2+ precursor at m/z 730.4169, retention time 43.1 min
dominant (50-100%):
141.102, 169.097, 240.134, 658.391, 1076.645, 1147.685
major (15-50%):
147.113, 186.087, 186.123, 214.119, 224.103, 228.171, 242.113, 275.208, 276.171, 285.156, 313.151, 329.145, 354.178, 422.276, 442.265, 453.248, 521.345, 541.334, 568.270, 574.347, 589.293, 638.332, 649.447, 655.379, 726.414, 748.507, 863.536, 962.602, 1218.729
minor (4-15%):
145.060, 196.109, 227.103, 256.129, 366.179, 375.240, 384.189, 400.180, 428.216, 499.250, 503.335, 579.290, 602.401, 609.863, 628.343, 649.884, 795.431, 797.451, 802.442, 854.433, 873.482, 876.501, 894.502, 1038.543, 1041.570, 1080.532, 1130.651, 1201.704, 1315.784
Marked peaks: 141.102 [internal PA-CO], 145.060 [b(2)], 147.113 [y(1)], 169.097 [internal PA], 186.087 [internal AN], 214.119 [a(3)], 224.103 [b(3)-H2O], 228.171 [internal VK], 240.134 [internal PAA], 242.113 [b(3)], 256.129 [internal SPA], 275.208 [y(2)], 276.171 [internal FK], 285.156 [a(4)], 313.151 [b(4)], 329.145 [internal NVD], 354.178 [internal PAAN], 366.179 [b(5)-H2O], 375.240 [internal KVF], 384.189 [b(5)], 400.180 [internal ANVD], 422.276 [y(3)], 428.216 [internal NVDV], 442.265 [internal VDVK], 453.248 [internal PAANV], 503.335 [y(4)-H2O], 521.345 [y(4)], 568.270 [internal PAANVD], 574.347 [y(10)^2], 579.290 [b(7)-H2O], 609.863 [y(11)^2], 649.447 [y(5)], 649.884 [y(12)-NH3^2], 658.391 [y(12)^2], 748.507 [y(6)], 863.536 [y(7)], 962.602 [y(8)], 1038.543 [b(11)], 1076.645 [y(9)], 1130.651 [y(10)-NH3], 1147.685 [y(10)], 1201.704 [y(11)-NH3], 1218.729 [y(11)], 1315.784 [y(12)]
Call: GSPAANVDVKVFKK
Reliability: firm, 99%
Formula: C66H110N18O19 | Calculated mass: 1458.8195 Da | Matched intensity: 82% | From protein: Transthyretin (TTR, F6UL68) | Precursor neutral mass: 1458.819 Da | Stretches of unproven order: G1-S2

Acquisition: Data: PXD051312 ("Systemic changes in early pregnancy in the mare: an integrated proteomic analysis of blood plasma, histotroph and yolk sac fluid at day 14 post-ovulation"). The origin of the sample is Equus caballus. The digestion used trypsin. Dissociation method: HCD.